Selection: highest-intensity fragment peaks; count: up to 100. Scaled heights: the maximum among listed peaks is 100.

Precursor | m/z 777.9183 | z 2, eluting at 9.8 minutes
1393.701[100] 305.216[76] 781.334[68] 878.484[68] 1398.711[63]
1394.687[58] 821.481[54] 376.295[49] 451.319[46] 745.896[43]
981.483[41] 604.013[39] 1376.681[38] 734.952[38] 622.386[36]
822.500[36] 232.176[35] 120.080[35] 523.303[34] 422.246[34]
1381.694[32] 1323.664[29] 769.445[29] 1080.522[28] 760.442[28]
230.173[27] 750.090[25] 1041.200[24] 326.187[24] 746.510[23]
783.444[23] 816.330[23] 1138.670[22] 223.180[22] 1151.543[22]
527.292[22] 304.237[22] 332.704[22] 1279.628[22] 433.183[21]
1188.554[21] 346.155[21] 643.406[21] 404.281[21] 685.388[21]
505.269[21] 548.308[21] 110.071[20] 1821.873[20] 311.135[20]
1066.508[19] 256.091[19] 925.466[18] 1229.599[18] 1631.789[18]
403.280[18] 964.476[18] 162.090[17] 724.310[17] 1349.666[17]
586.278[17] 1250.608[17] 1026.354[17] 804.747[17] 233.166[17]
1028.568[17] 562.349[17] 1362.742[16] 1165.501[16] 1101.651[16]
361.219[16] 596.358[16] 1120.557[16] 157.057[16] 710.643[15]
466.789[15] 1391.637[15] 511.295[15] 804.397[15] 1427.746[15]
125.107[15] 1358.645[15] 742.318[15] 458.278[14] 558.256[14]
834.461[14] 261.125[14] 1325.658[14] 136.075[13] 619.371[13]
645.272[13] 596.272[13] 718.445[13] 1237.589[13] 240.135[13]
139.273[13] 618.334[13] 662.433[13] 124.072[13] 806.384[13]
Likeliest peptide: (tmtpro)-VASVLGTMEMGR
Confidence: 0.90
Precursor mass error: -0.6 ppm | Backbone bonds with an ion: 5 of 11 | Protein: Aflatoxin B1 aldehyde reductase member 2 (AKR7A2, O43488) | Protein positions: 38-49 | Species: Homo sapiens | Observed mass: 1553.822 Da | Order not shown by the fragments: V4-L5, T7-R12
Peak assignments: 724.310 y6; 781.334 y7; 1080.522 y10; 1151.543 y11; 404.281 b1; 562.349 b3; 346.155 y3-NH3; 643.406 b4-H2O; 376.295 a1; 305.216 cleaved tag

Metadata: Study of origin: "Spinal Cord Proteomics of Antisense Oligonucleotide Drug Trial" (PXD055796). Sample species: Homo sapiens. The sample was digested using trypsin. Measured on Orbitrap Astral (HCD).